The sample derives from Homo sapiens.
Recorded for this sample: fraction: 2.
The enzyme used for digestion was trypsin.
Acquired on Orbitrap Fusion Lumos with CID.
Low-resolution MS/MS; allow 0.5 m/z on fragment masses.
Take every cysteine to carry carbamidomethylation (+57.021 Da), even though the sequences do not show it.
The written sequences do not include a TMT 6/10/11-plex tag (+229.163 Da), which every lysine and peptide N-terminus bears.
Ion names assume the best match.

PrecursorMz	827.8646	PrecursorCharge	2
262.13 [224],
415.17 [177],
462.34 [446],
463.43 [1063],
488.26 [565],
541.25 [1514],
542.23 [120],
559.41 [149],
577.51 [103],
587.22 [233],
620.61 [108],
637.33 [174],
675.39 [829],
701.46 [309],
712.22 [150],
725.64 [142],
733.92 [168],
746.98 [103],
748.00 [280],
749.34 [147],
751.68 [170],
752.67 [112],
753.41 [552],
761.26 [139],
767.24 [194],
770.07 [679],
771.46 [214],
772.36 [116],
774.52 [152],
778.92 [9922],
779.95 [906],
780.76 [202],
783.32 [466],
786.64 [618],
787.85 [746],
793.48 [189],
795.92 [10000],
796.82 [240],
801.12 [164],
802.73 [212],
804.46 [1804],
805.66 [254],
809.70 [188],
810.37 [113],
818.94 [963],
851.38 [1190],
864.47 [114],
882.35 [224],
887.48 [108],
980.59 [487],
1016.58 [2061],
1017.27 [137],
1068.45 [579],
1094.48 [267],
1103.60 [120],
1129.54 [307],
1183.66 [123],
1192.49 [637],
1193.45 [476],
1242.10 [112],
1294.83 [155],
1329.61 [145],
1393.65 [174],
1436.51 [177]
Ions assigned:
| m/z | ion |
|---|---|
| 262.13 | y2 |
| 462.34 | y4 |
| 488.26 | b2 |
| 587.22 | b3 |
| 818.94 | parent-H2O++ |
| 1068.45 | y9 |
Plausible peptides:
#1 EEVPM[Oxidation]CSDAESR 0.90
Modifications: oxidation on M5 | Formula: C62[13C]4H108N17[15N]O27S2 | Calculated mass: 1653.7177 Da | Precursor error: -1.9 ppm | Intensity explained: 7% | Bond coverage: 4 of 11 | Protein: Constitutive coactivator of peroxisome proliferator-activated receptor gamma (FAM120B, Q96EK7) | Residues: 339-350 | Protein's organism: Homo sapiens | Order taken from the database: E1-E2, P4-D8, A9-E10, S11-R12